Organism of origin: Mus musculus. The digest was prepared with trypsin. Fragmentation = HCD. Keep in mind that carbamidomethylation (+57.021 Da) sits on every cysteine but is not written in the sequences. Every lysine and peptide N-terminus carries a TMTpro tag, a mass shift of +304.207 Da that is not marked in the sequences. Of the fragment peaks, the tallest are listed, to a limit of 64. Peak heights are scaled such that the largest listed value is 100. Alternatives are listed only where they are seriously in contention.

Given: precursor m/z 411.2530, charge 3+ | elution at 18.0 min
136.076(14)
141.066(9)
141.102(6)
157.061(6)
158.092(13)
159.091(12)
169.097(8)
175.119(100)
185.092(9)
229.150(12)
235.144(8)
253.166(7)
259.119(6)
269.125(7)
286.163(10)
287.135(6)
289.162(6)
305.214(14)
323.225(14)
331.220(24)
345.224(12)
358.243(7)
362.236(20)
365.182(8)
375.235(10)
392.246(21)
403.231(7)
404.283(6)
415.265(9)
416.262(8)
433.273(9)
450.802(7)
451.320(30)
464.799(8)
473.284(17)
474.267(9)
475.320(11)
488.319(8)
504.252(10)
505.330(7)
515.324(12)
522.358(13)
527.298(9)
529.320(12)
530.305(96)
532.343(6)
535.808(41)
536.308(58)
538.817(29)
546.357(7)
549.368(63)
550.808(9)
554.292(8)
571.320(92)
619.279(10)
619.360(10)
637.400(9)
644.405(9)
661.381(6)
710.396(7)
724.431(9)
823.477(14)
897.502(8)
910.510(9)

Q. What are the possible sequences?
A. SLRPAVER
How sure: 99%

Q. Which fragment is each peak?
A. 175.119: y1; 403.231: y3; 474.267: y4; 571.320: y5; 286.163: y5^2+; 392.246: b1; 505.330: b2; 331.220: b3^2+; 415.265: b5^2+; 464.799: b6^2+; 529.320: b7^2+; 158.092: y1-17; 287.135: y2-17; 554.292: y5-17; 710.396: y6-17; 823.477: y7-17; 644.405: b3-17; 305.214: cleaved tag

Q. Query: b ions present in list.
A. b1, b2, b3, b5, b6 and b7.

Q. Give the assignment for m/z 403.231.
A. What appears at m/z 403.231 is y3, namely the last 3 residues (VER), charge 1+.

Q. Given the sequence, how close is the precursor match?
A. Calc. m/z 411.2529, error +0.2 ppm.